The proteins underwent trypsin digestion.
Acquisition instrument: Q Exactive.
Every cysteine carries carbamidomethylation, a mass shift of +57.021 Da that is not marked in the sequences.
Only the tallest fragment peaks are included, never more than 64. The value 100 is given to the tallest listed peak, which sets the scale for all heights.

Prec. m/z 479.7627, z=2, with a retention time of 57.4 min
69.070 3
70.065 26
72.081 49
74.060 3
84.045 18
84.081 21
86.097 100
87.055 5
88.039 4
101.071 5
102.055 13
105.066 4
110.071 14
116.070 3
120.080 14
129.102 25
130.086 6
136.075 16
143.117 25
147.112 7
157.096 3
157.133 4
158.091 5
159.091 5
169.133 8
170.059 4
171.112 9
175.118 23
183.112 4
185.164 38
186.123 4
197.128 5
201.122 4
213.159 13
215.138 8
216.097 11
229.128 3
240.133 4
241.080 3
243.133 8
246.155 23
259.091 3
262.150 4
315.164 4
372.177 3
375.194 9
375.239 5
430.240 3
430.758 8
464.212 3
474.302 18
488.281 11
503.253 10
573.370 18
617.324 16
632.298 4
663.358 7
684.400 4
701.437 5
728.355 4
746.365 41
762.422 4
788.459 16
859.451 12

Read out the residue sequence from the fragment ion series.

Precursor m/z 479.7627 at 2+ works out to 957.511 Da neutral mass.

Reading the y ions from the C-terminus, with water plus a proton (19.018) as the start:
y1 175.118: +156.100 = R
y2 246.155: +71.037 = A
y3 375.194: +129.039 = E
y4 488.281: +113.087 = L/I
y5 617.324: +129.043 = E
y6 746.365: +129.041 = E
y7 859.451: +113.086 = L/I
Final y -> MH+: 99.07 = V

With a calculated mass of 957.513 Da, VLEEIEAR is the matched peptide. Note that the steps do not separate L from I.

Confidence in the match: 99%
Fragment annotation: y1 (175.12), y2 (246.16), y3 (375.19), y4 (488.28), y5 (617.32), y6 (746.37), y7 (859.45), b2 (213.16), y1-NH3 (158.09), y2-NH3 (229.13), y6-H2O (728.36), a2 (185.16), int LE-CO (215.14), int EE-H2O (241.08), int LE (243.13), int EE (259.09), int LEE (372.18), imm. V (72.08), imm. E-H2O (84.05), imm. L/I (86.10), imm. E (102.06)